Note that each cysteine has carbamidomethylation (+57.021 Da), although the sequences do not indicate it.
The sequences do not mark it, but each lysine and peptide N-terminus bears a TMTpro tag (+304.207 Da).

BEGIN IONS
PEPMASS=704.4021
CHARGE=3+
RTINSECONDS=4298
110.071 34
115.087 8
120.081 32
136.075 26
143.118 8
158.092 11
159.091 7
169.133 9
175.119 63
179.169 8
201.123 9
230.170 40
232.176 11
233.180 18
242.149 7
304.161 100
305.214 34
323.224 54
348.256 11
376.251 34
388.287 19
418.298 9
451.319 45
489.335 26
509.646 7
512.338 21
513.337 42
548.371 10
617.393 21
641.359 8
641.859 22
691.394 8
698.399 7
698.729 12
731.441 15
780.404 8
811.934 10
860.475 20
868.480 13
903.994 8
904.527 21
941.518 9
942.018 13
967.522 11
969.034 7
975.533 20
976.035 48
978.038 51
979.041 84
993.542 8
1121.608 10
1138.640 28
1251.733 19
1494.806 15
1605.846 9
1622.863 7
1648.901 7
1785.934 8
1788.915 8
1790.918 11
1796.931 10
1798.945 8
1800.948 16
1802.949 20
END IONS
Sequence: AIQNEISSLKDER
Match probability: 99%
Could also be: none
Calculated monoisotopic mass: 2110.1879 Da
Intensity explained: 38%
Protein: Isoform 8 of Plectin (PLEC, Q15149-8)
Residues: 6-18
Order taken from the database: S7-D11
Identified fragments:
ion	m/z
y1-17	158.092
y1	175.119
y2	304.161
intact tag	305.214
a1	348.256
b1	376.251
b2	489.335
b3	617.393
p-18^3	698.399
p-17^3	698.729
b4	731.441
y11^2	811.934
b5	860.475
y12^2	868.480
b11^2	904.527
b12^2	969.034
y7-17	1121.608
y7	1138.640
y8	1251.733
y10	1494.806
y11-17	1605.846
y11	1622.863

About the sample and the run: Biological source: Homo sapiens. Proteins were subjected to digestion with trypsin. Instrument and fragmentation method: Orbitrap Exploris 480, HCD.